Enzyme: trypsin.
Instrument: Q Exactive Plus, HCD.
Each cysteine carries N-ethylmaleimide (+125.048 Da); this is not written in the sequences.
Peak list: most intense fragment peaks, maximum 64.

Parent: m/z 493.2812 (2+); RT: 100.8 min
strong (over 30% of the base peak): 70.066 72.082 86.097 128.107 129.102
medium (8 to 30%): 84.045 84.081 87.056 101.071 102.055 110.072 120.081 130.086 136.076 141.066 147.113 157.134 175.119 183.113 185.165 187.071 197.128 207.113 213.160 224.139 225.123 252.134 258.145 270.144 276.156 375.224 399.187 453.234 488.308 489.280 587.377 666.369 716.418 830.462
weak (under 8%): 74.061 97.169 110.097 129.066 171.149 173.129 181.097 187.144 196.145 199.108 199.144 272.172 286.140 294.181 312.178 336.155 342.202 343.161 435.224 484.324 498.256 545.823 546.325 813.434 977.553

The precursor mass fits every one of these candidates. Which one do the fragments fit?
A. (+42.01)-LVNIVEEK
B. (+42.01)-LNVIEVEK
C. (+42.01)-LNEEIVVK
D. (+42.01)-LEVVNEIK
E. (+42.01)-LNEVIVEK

Final answer: E, (+42.01)-LNEVIVEK. Compare the matched b and y ions: 3 for A, 6 for B, 6 for C, 2 for D and 10 for E.

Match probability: 85%
Peak assignments: imm V at 72.082, imm E-18 at 84.045, imm K-17 at 84.081, imm L/I at 86.097, imm N at 87.056, imm E at 102.055, a1 at 128.107, y1-18 at 129.102, y1-17 at 130.086, y1 at 147.113, int. VI-28 at 185.165, int. VI at 213.160, b2-18 at 252.134, y2-18 at 258.145, b2 at 270.144, y2 at 276.156, int. EVI at 342.202, int. NEV at 343.161, y3 at 375.224, b3 at 399.187, y4 at 488.308, b4 at 498.256, y5 at 587.377, y6 at 716.418, y7-17 at 813.434, y7 at 830.462